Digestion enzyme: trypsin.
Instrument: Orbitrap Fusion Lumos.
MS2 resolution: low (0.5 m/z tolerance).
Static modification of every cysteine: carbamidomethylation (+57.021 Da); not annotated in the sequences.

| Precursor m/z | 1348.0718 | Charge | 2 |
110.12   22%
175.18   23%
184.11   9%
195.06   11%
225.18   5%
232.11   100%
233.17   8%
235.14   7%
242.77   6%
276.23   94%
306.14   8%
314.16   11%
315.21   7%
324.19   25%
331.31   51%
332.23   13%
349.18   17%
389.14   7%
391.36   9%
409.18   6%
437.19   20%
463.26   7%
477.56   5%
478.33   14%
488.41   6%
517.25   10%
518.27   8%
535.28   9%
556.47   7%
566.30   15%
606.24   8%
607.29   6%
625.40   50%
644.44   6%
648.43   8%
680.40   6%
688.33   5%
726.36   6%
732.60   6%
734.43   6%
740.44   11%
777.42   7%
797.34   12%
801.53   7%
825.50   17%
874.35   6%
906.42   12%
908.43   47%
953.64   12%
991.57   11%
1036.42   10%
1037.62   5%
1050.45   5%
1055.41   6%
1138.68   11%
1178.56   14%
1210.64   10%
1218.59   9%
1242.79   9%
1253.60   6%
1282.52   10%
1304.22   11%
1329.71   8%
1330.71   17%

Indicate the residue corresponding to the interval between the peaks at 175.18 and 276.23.
The gap comes to 101.05. The residue that fits is threonine (T), residue mass 101.05.

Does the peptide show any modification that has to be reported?
Yes, this peptide has oxidation on M14 and oxidation on M15.

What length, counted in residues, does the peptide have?
Peptide length = 23 residues.

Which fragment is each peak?
imm H 110.12, y1 175.18, a2 184.11, b2-NH3 195.06, y2 276.23, b3-H2O 331.31, b3 349.18, b4-NH3 389.14, y3 391.36, y4 478.33, b5-H2O 517.25, b5 535.28, y5 625.40, b6 648.43, y6 740.44, b7 777.42, y8 908.43, b9 1036.42, b9 M+1 1037.62, y9 1055.41, b21++ 1210.64, y21++ 1242.79

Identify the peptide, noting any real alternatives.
{"NPHGEIECVQTLDM(ox)M(ox)PADFSDTR": "99%"}

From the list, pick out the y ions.
y1, y2, y3, y4, y5, y6, y8, y9 and y21.

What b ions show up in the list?
b3, b5, b6, b7, b9 and b21.

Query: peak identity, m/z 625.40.
m/z 625.40 is assigned as y5, that is, the last 5 residues (FSDTR), charge 1+.

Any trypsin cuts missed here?
Missed cleavages: none.